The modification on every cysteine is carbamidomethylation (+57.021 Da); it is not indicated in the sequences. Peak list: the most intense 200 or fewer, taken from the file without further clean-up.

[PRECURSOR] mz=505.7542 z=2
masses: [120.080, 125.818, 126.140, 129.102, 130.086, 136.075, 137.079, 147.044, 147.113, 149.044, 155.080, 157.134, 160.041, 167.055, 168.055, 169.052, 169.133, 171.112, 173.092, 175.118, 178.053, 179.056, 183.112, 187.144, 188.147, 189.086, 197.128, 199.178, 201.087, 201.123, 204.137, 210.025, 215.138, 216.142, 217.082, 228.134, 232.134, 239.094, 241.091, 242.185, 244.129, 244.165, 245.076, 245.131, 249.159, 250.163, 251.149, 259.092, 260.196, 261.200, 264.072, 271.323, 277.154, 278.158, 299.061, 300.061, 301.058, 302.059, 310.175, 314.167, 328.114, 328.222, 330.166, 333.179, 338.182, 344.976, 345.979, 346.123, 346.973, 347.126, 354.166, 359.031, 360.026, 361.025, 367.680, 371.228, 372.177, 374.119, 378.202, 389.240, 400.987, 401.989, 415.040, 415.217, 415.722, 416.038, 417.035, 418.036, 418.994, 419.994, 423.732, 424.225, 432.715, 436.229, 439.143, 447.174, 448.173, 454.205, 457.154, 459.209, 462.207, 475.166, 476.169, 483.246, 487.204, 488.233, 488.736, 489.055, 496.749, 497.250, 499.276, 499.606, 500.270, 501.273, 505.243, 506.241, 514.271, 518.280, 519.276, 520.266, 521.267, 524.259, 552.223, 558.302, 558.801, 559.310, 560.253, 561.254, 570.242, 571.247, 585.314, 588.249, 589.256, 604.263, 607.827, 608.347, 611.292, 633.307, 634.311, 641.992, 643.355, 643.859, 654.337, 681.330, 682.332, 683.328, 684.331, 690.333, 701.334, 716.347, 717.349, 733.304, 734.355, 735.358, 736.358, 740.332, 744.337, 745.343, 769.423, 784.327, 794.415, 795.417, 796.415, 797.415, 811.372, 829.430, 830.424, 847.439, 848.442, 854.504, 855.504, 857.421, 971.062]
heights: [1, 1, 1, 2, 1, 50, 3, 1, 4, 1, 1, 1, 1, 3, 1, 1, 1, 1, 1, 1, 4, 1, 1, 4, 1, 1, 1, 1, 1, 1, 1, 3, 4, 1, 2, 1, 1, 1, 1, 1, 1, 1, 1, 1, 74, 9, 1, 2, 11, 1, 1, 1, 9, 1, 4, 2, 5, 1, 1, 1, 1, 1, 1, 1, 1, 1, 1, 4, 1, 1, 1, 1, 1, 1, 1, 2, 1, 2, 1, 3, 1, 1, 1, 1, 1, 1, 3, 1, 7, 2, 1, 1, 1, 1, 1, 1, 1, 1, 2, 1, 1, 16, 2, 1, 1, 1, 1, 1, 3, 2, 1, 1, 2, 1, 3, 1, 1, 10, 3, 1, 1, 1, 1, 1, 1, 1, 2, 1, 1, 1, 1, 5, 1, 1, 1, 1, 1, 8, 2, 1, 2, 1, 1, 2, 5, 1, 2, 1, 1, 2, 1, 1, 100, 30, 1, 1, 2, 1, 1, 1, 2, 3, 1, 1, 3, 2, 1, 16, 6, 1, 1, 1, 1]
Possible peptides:
1. YITDEEIK, 0.99
Formula: C45H71N9O17; Intensity explained: 76%; Bonds covered: 7 of 7; Precursor neutral mass: 1009.494 Da
Labelled peaks: {"129.10": "y1-H2O", "130.09": "y1-NH3", "136.08": "immonium Y", "137.08": "immonium Y isotope", "147.11": "y1", "187.14": "int. IT-CO", "188.15": "int. IT-CO isotope", "189.09": "int. TD-CO", "197.13": "int. IT-H2O", "215.14": "int. IT", "216.14": "int. IT isotope", "217.08": "int. TD", "242.19": "y2-H2O", "245.08": "int. DE", "249.16": "a2", "250.16": "a2 isotope", "259.09": "int. EE", "260.20": "y2", "261.20": "y2 isotope", "277.15": "b2", "278.16": "b2 isotope", "328.11": "int. TDE-H2O", "330.17": "int. ITD", "346.12": "int. TDE", "347.13": "int. TDE isotope", "354.17": "int. EEI-H2O", "367.68": "y6++", "371.23": "y3-H2O", "372.18": "int. EEI", "374.12": "int. DEE", "378.20": "b3", "389.24": "y3", "415.22": "y7-H2O++", "415.72": "y7-H2O++ isotope", "424.23": "y7++", "459.21": "int. ITDE", "475.17": "int. TDEE", "476.17": "int. TDEE isotope", "487.20": "int. DEEI", "496.75": "prec-H2O++", "497.25": "prec-H2O++ isotope", "500.27": "y4-H2O", "501.27": "y4-H2O isotope", "518.28": "y4", "604.26": "b5-H2O", "633.31": "y5", "634.31": "y5 isotope", "716.35": "y6-H2O", "717.35": "y6-H2O isotope", "733.30": "b6-H2O", "734.36": "y6", "735.36": "y6 isotope", "736.36": "y6 2nd isotope", "829.43": "y7-H2O", "847.44": "y7", "848.44": "y7 isotope"}

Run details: Peptides were produced with trypsin as the protease. Peptides were fragmented with HCD and the spectra were recorded on LTQ Orbitrap Elite.